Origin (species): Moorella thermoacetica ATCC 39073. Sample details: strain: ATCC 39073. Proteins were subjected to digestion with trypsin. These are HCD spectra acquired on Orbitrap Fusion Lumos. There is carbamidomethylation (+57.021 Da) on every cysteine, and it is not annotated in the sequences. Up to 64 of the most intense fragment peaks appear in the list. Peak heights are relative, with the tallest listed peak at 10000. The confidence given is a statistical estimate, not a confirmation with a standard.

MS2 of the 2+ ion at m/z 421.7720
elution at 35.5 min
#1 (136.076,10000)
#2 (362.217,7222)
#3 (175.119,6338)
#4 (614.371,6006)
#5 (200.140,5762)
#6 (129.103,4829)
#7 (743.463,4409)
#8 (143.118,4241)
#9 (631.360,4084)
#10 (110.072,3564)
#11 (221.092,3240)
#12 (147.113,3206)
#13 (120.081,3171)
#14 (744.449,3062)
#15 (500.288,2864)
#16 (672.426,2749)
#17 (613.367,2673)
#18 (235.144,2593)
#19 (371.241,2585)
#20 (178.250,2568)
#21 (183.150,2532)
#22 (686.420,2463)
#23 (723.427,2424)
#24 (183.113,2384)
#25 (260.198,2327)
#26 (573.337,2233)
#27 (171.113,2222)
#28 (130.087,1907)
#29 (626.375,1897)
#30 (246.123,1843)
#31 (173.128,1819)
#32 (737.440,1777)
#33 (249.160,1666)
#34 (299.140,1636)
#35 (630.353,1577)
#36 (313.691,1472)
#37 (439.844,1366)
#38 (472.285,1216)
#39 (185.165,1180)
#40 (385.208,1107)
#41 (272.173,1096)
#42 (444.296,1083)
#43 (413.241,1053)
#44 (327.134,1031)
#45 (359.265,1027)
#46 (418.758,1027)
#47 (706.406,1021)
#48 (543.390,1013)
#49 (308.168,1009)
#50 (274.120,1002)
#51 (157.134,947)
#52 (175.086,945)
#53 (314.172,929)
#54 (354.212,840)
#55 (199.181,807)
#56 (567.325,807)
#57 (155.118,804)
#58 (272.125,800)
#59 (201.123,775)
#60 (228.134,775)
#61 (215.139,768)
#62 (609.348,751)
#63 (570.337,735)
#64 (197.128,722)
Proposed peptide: VAEALVLK
Match confidence: secure, 99%
Modified residues: none; Formula: C39H71N9O11; Calculated mass: 841.5273 Da; Intensity explained: 19%; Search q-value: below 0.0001
Peak annotations:
  129.103 y1-H2O
  743.463 y7
  143.118 a2
  147.113 y1
  672.426 y6
  260.198 y2
  171.113 b2
  130.087 y1-NH3
  359.265 y3
  543.390 y5